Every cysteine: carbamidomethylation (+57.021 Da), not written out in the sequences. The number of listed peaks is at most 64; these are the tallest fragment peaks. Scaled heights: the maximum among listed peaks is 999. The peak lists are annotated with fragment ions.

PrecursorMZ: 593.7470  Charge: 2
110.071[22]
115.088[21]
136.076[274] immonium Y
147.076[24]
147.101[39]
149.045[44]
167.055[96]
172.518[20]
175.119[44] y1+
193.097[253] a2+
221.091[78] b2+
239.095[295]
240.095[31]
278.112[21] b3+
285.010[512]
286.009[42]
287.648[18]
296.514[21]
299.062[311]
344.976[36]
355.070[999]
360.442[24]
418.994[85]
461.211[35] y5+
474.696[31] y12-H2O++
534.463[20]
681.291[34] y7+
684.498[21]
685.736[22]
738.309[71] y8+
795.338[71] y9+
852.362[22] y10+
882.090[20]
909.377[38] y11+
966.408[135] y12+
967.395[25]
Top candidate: GYGGGGGGYGGGDR
Certainty: 99%
Lower-ranked matches: none close
Formula: C48H67N17O19
Precursor mass error: -0.4 ppm
Share of listed intensity explained: 29%
Protein: Cold shock protein-1 (P0582D05.112, A0A0P0XBD5)
Location: 105-118
Precursor neutral mass: 1185.479 Da

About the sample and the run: Taxon: Oryza sativa. The study identifies proteins that bind the rice protein MHZ9 by immunoprecipitation and mass spectrometry. Ethylene-treated etiolated seedlings expressing GFP-MHZ9 were to be compared with wild-type seedlings as negative control. Sample details: material: etiolated seedlings; treatment: ethylene; dose: 10 μL/L; time: 8 h ethylene, 2-day-old seedlings; extract: GFP-Trap immunoprecipitation. The protease used was trypsin. The measurements were made on Q Exactive.